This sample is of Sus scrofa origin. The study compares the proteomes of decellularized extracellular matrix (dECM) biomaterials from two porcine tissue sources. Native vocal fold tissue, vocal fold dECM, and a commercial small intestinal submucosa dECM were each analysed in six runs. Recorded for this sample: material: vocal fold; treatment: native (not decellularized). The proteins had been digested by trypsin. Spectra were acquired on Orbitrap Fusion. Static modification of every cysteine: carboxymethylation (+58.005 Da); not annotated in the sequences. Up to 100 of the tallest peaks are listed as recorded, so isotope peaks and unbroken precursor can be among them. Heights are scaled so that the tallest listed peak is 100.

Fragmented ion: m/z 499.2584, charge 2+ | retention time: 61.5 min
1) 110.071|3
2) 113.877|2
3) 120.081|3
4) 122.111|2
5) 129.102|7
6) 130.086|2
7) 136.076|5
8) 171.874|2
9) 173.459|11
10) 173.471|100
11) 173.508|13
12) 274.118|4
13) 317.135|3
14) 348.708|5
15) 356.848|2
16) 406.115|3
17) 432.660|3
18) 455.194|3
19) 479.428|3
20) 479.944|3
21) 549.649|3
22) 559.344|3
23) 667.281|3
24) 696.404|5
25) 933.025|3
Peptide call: DWHDLIAK - fairly confident, 90%
PTMs: none
Molecular formula: C46H68N12O13
Calculated monoisotopic mass: 996.5029 Da
Precursor mass error: -0.6 ppm
Intensity explained: 16%
Bond coverage: 3 of 7
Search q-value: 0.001
Precursor neutral mass: 996.502 Da
Peak annotations: 110.071 = immonium H; 129.102 = y1-H2O+; 130.086 = y1-NH3+; 274.118 = a2+; 348.708 = y6++; 559.344 = y5+; 667.281 = b5+; 696.404 = y6+